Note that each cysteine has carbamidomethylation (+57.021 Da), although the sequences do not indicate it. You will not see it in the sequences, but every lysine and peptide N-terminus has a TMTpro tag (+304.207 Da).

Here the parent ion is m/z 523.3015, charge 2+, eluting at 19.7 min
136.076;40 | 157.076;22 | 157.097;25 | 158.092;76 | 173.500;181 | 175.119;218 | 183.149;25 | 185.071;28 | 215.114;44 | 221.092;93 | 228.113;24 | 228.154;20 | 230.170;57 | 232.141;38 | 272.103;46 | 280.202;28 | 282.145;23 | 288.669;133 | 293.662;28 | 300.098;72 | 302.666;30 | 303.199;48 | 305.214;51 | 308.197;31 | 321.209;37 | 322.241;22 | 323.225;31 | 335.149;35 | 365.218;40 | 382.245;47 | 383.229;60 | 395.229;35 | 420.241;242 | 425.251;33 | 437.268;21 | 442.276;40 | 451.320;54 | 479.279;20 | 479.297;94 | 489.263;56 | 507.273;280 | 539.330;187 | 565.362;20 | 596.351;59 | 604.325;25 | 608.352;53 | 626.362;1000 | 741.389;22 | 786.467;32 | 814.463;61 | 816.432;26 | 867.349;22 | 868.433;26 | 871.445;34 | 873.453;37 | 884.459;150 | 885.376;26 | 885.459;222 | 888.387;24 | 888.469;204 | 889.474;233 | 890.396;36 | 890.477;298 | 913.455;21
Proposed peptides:
- DSPPLGR, 0.90
Modifications: only the fixed ones; Elemental formula: C39[13C]7H77N11[15N]2O14; Calculated mass: 1044.5888 Da; Error: -0.4 ppm; Backbone bonds with an ion: 5 of 6; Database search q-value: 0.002; Measured neutral mass: 1044.588 Da; Order taken from the database: P4-L5
Fragment annotation:
m/z 175.119: y1
m/z 232.141: y2
m/z 442.276: y4
m/z 539.330: y5
m/z 626.362: y6
m/z 420.241: b1
m/z 507.273: b2
m/z 604.325: b3
m/z 814.463: b5
m/z 158.092: y1-NH3
m/z 215.114: y2-NH3
m/z 425.251: y4-NH3
m/z 608.352: y6-H2O
m/z 489.263: b2-H2O
m/z 479.279: a2
m/z 786.467: a5
m/z 282.145: SPP internal
m/z 308.197: PPL internal
m/z 365.218: PPLG internal
m/z 395.229: SPPL internal
m/z 305.214: tag ion

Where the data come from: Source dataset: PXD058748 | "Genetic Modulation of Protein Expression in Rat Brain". The origin of the sample is Rattus norvegicus. Experimental condition: material: whole brain. The sample was digested using trypsin. Tandem mass spectra were obtained on Orbitrap Fusion by means of HCD fragmentation.